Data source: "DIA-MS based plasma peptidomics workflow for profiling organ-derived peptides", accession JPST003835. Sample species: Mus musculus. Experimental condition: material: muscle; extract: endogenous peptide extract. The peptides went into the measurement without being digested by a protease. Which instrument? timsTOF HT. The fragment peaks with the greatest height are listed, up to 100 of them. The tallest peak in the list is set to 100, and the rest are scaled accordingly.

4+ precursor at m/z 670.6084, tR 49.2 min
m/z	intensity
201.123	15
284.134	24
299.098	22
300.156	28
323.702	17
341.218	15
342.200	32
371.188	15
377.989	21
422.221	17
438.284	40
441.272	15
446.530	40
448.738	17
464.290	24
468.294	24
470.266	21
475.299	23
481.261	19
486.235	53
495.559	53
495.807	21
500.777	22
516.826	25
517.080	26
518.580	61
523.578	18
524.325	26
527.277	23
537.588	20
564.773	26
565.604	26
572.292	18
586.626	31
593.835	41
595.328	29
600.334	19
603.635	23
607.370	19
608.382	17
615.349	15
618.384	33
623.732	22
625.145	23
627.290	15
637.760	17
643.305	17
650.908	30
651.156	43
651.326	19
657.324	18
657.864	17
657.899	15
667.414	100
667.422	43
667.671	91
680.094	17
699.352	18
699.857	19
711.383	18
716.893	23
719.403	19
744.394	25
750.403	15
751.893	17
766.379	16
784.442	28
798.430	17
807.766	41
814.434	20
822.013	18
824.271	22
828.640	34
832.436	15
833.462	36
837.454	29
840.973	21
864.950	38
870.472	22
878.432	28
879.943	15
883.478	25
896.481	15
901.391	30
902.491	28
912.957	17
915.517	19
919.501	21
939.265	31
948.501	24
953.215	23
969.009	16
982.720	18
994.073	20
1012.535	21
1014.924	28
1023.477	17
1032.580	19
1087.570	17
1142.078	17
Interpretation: AVADLWKPWLGEEAISTLKKGGFY (prob. 90%)
Theoretical neutral mass: 2678.4108 Da
Explained intensity: 9%
Bonds covered: 7 of 23
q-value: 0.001
Protein: Cyclic GMP-AMP phosphodiesterase SMPDL3A (Smpdl3a, P70158)
Protein positions: 167-190
Order not fixed by the main ion series: A1-L5, W9-L10, G11-I15, S16-F23
Ions assigned: 470.266 (b5); 500.777 (y9++); 600.334 (y16+++); 750.403 (y14++); 784.442 (b7); 798.430 (y15-NH3++); 833.462 (b23+++); 896.481 (y8-NH3); 948.501 (y17++); 1012.535 (y18++)